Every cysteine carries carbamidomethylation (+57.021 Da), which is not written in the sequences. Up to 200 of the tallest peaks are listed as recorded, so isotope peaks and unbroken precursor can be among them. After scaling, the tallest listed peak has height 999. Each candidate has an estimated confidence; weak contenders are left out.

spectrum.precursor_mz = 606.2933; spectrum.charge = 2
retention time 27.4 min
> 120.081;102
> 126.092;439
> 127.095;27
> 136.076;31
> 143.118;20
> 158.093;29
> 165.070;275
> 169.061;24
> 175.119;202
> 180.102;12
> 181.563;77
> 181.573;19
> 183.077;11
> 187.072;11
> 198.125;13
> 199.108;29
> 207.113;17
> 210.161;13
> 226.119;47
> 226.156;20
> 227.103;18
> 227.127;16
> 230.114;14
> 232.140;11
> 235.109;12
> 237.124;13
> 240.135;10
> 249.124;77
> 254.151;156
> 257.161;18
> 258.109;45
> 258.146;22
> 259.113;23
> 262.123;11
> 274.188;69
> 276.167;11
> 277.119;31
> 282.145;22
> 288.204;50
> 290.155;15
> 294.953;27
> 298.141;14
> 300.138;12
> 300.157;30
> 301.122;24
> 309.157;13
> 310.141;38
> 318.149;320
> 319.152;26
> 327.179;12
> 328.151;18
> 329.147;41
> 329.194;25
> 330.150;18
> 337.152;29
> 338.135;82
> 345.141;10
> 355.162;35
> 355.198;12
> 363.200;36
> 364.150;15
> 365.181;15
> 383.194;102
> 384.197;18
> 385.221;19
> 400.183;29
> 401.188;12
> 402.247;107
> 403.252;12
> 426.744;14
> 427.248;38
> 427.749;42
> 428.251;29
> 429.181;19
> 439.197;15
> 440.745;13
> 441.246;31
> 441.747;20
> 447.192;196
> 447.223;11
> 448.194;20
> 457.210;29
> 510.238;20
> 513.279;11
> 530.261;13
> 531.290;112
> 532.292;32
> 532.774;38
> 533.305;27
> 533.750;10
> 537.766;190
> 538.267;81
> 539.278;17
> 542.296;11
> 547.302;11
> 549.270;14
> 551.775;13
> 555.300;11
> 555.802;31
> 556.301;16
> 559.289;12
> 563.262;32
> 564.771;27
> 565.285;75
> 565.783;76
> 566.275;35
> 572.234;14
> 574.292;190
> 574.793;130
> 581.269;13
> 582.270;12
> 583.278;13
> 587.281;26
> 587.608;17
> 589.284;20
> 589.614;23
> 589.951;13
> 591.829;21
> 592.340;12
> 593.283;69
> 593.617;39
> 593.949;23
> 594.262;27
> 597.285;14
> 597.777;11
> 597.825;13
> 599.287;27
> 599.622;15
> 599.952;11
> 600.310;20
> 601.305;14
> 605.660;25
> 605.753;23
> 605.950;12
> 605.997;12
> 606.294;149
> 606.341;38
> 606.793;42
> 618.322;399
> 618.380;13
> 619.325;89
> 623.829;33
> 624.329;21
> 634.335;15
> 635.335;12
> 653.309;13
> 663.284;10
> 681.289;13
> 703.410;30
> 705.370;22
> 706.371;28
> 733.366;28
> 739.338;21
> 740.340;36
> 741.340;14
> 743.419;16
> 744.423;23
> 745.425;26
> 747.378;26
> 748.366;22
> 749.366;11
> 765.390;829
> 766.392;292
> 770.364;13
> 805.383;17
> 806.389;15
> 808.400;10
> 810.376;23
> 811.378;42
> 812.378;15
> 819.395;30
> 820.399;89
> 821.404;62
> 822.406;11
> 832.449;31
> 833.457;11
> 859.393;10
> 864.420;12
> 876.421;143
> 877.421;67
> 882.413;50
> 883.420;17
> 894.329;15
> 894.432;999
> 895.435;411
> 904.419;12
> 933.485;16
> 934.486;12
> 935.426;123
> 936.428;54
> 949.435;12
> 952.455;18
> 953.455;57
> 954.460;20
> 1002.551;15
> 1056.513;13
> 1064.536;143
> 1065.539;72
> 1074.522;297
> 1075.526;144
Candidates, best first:
1. M(ox)K(ac)EFSEQVR (confidence 0.99)
Modified residues: oxidation on M1 and acetylation on K2; Explained intensity: 60%; Backbone bonds with an ion: 8 of 8; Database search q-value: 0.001; Measured neutral mass: 1210.572 Da; Termini: one end was not made by the enzyme
Ion assignments:
- 175.119: y1 +R
- 274.188: y2 +V
- 402.247: y3 +Q
- 531.290: y4 +E
- 618.322: y5 +S
- 765.390: y6 +F
- 894.432: y7 +E
- 1064.536: y8 +K(ac)
- 532.774: y8^2
- 318.149: b2 +M(ox)K(ac)
- 447.192: b3 +E
- 594.262: b4 +F
- 681.289: b5 +S
- 158.093: y1-17
- 257.161: y2-17
- 385.221: y3-17
- 513.279: y4-18
- 600.310: y5-18
- 747.378: y6-18
- 748.366: y6-17
- 876.421: y7-18
- 254.151: b2-64
- 300.138: b2-18
- 301.122: b2-17
- 383.194: b3-64
- 429.181: b3-18
- 530.261: b4-64
- 663.284: b5-18
- 290.155: a2
- 574.292: prec-64^2
- 597.285: prec-18^2
- 597.777: prec-17^2
- 606.294: prec^2
- 207.113: internal FS-28
- 230.114: internal EQ-28
- 235.109: internal FS
- 249.124: internal EF-28
- 258.109: internal EQ
- 277.119: internal EF
- 282.145: internal K(ac)E-18
- 300.157: internal K(ac)E
- 345.141: internal SEQ
- 364.150: internal EFS
- 447.223: internal K(ac)EF
- 120.081: imm F
- 126.092: imm K(ac)-17
- 143.118: imm K(ac)
- 127.095: imm K(ac)-17+i
- 319.152: b2+i
- 384.197: b3-64+i
- 403.252: y3+i
- 448.194: b3+i
- 532.292: y4+i
- 574.793: prec-64^2+i
- 606.793: prec^2+i
- 619.325: y5+i
- 749.366: y6-17+i
- 766.392: y6+i
- 877.421: y7-18+i
- 895.435: y7+i
- 1065.539: y8+i

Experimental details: The sample originates from Saccharomyces cerevisiae. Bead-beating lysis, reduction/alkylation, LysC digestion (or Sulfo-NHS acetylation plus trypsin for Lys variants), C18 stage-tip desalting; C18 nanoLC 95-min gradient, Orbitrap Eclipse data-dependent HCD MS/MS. Sample details: material: cells; medium: medium lacking leucine and uracil. The proteins had been digested by trypsin. Spectra were acquired by HCD fragmentation; the instrument was Orbitrap Eclipse.